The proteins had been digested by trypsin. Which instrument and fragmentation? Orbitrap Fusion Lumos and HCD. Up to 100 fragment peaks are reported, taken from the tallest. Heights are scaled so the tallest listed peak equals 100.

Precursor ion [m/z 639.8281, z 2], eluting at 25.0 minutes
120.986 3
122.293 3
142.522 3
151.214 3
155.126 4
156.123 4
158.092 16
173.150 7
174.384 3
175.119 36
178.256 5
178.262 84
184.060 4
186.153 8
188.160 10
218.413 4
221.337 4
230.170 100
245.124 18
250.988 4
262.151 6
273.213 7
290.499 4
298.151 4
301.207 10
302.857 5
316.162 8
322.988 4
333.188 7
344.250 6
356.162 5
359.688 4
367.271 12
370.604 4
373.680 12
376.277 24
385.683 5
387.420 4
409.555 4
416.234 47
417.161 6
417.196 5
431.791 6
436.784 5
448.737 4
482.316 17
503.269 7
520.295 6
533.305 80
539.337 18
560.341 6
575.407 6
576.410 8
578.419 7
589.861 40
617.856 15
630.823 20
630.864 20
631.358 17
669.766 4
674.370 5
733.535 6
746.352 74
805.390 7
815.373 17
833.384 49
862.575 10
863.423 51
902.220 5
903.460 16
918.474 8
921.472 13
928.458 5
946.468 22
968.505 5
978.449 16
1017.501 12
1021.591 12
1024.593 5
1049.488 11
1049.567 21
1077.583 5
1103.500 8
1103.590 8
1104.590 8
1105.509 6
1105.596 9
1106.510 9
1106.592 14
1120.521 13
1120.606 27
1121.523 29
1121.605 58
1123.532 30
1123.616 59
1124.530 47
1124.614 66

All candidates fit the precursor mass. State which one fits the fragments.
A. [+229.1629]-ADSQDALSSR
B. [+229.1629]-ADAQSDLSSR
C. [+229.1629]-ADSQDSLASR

Select C ([+229.1629]-ADSQDSLASR). Matches among the b and y ions: 10 for A, 7 for B and 13 for C.

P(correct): 99%
Peaks accounted for: 158.092 y(1)-NH3, 175.119 y(1), 230.170 cleaved tag, 245.124 y(2)-NH3, 262.151 y(2), 273.213 a(1), 301.207 b(1), 316.162 y(3)-NH3, 333.188 y(3), 416.234 b(2), 503.269 b(3), 533.305 y(5), 630.823 precursor-H2O++, 746.352 b(5), 805.390 a(6), 815.373 b(6)-H2O, 833.384 b(6), 863.423 y(8), 918.474 a(7), 928.458 b(7)-H2O, 946.468 b(7), 978.449 y(9), 1017.501 b(8)